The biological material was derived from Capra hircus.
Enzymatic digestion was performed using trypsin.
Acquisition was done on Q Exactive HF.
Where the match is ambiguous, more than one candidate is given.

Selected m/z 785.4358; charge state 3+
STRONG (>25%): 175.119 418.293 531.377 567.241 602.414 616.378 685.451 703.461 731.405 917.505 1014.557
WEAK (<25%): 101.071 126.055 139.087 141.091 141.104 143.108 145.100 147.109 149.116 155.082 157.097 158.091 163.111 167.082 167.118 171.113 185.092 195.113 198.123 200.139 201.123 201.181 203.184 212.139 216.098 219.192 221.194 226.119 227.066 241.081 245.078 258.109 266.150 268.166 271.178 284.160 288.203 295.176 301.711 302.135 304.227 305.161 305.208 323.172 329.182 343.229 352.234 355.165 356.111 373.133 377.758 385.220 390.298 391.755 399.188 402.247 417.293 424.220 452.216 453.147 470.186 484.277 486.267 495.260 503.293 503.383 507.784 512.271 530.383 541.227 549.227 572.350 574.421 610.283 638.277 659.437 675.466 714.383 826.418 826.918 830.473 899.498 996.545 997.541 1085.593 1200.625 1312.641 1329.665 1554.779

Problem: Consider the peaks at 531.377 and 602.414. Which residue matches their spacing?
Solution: The gap equals 71.037 and corresponds to alanine (A), which has a residue mass of 71.037.

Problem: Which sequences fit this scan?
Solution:
1. (+304.21)-ILATPPQEDAPSVDITNIR (very strong, 99%)

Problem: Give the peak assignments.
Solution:
  175.12 y1+
  288.20 y2+
  402.25 y3+
  503.29 y4+
  616.38 y5+
  731.41 y6+
  830.47 y7+
  917.51 y8+
  1014.56 y9+
  507.78 y9++
  1085.59 y10+
  1200.63 y11+
  1329.67 y12+
  1554.78 y14+
  826.42 y15++
  418.29 b1+
  531.38 b2+
  602.41 b3+
  703.46 b4+
  158.09 y1-NH3+
  271.18 y2-NH3+
  385.22 y3-NH3+
  486.27 y4-NH3+
  714.38 y6-NH3+
  899.50 y8-H2O+
  996.55 y9-H2O+
  1312.64 y12-NH3+
  685.45 b4-H2O+
  390.30 a1+
  503.38 a2+
  574.42 a3+
  675.47 a4+
  157.10 int(PS-CO)
  167.08 int(PS-H2O)
  167.12 int(PP-CO)
  185.09 int(PS)
  195.11 int(PP)
  198.12 int(PQ-CO)
  216.10 int(TN)
  226.12 int(PQ)
  227.07 int(ED-H2O)
  245.08 int(ED)
  258.11 int(QE)
  266.15 int(PSV-H2O)
  284.16 int(PSV)
  302.14 int(SVD)
  323.17 int(PPQ)
  329.18 int(ITN)
  373.13 int(QED)
  399.19 int(PSVD)
  424.22 int(TPPQ)
  452.22 int(PPQE)
  470.19 int(PQED)
  512.27 int(PSVDI)
  541.23 int(PQEDA)
  567.24 int(PPQED)
  638.28 int(PPQEDA)
  101.07 imm Q
  826.92 y15++ 13C

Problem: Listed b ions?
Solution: b1, b2, b3 and b4.

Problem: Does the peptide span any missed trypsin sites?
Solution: None present.